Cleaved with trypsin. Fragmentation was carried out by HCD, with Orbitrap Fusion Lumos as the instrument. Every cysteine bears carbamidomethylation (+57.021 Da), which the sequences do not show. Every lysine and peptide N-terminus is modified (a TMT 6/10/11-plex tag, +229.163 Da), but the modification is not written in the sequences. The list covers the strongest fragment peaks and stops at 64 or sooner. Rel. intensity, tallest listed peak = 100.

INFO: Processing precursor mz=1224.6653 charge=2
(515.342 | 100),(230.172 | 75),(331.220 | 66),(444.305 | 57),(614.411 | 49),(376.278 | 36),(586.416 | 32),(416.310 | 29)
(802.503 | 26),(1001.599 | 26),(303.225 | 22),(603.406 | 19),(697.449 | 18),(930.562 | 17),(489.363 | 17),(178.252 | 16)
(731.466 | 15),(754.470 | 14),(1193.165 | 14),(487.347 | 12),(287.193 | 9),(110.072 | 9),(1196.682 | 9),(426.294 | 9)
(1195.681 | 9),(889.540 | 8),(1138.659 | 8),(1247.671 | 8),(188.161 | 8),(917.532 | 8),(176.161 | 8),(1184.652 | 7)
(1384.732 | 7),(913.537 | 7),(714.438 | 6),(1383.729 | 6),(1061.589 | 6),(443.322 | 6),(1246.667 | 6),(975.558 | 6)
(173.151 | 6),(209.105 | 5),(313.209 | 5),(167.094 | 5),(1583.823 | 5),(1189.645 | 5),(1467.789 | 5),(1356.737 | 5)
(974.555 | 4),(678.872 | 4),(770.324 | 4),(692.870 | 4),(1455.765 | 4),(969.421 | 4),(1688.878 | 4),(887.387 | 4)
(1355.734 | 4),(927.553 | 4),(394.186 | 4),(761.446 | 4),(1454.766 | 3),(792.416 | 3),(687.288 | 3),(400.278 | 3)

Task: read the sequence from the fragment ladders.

The precursor, m/z 1224.6653 with charge state 2+, has neutral mass 2447.316 Da.

y ions: C-terminus first, starting mass water plus a proton (19.018):
y1 376.278: +357.260 = K(+229.16)
y2 489.363: +113.085 = L/I
y3 603.406: +114.043 = N
y4 731.466: +128.060 = Q
y5 802.503: +71.037 = A
y6 930.562: +128.059 = Q
y7 1001.599: +71.037 = A
y8 1138.659: +137.060 = H
y9 1195.681: +57.022 = G
y 1467.789: +272.108 = an unresolved gap
End of the y ladder to MH+: 980.53 = an unresolved gap

The b series goes from the N-terminus, and its starting value is a proton (1.007):
b1 331.220: +330.213 = T with the terminal +229.16
b2 444.305: +113.085 = L/I
b3 515.342: +71.037 = A
b4 614.411: +99.069 = V
b5 761.446: +147.035 = M(+15.99)

b 761.446 plus y 1467.789 differs from the neutral mass plus two protons by 220.10 = possibly G + Y (order not shown)

Together the steps give TLAVM(ox)<gap 220.10><gap 272.108>GHAQAQNLK, with each open stretch written as its mass. Leu and Ile weigh the same, so both are written L.

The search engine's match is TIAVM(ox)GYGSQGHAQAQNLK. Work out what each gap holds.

GY accounts for the 220.10 gap (calc. 220.085).
GSQ accounts for the 272.108 gap (calc. 272.112).
Total: 2447.300 Da calculated, 2447.316 Da from the precursor.

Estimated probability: 0.99
Fragment ions: {"110.072": "imm H", "209.105": "internal HA", "230.172": "cleaved tag", "303.225": "a(1)", "331.220": "b(1)", "376.278": "y(1)", "394.186": "internal QGHA", "416.310": "a(2)", "426.294": "b(2)-H2O", "444.305": "b(2)", "487.347": "a(3)", "489.363": "y(2)", "515.342": "b(3)", "586.416": "a(4)", "603.406": "y(3)", "614.411": "b(4)", "697.449": "b(5)-CH4SO", "714.438": "y(4)-NH3", "731.466": "y(4)", "754.470": "b(6)-CH4SO", "761.446": "b(5)", "802.503": "y(5)", "913.537": "y(6)-NH3", "917.532": "b(7)-CH4SO", "930.562": "y(6)", "974.555": "b(8)-CH4SO", "1001.599": "y(7)", "1061.589": "b(9)-CH4SO", "1138.659": "y(8)", "1189.645": "b(10)-CH4SO", "1195.681": "y(9)", "1196.682": "y(9) 13C", "1246.667": "b(11)-CH4SO", "1247.671": "b(11)-CH4SO 13C", "1383.729": "b(12)-CH4SO", "1384.732": "b(12)-CH4SO 13C", "1454.766": "b(13)-CH4SO", "1455.765": "b(13)-CH4SO 13C", "1467.789": "y(12)"}